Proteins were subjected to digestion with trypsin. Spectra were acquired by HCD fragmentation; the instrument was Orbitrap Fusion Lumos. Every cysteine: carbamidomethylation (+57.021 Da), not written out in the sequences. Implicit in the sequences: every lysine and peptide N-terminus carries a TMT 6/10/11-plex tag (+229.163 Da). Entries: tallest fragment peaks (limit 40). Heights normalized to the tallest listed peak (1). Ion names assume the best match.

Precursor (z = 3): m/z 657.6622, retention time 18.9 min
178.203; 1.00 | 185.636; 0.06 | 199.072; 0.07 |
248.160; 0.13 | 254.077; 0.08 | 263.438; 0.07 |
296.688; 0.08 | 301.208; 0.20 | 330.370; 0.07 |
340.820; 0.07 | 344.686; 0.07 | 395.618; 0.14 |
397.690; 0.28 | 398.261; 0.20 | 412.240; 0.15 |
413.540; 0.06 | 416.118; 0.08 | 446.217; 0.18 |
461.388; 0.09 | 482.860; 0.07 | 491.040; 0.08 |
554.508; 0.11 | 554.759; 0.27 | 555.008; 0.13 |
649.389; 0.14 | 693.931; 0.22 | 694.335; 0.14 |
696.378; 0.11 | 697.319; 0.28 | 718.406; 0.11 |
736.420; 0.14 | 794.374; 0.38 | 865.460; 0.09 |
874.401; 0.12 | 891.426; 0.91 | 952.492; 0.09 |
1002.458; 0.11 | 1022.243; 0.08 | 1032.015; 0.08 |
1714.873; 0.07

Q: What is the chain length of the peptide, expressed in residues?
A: The peptide has 17 residues.

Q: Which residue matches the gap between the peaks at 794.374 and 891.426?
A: The residue mass of proline (P) is 97.053, which matches the gap of 97.052.

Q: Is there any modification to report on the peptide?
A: Nope.

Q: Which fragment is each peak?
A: 697.319 -> y6, 794.374 -> y7, 397.690 -> y7(2+), 891.426 -> y8, 446.217 -> y8(2+), 301.208 -> b1, 398.261 -> b2, 649.389 -> b5, 736.420 -> b6, 865.460 -> b7, 952.492 -> b8, 874.401 -> y8-17, 1002.458 -> y9-17, 718.406 -> b6-18

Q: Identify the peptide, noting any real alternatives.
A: APPPGSESQPPPCHGAR, almost certain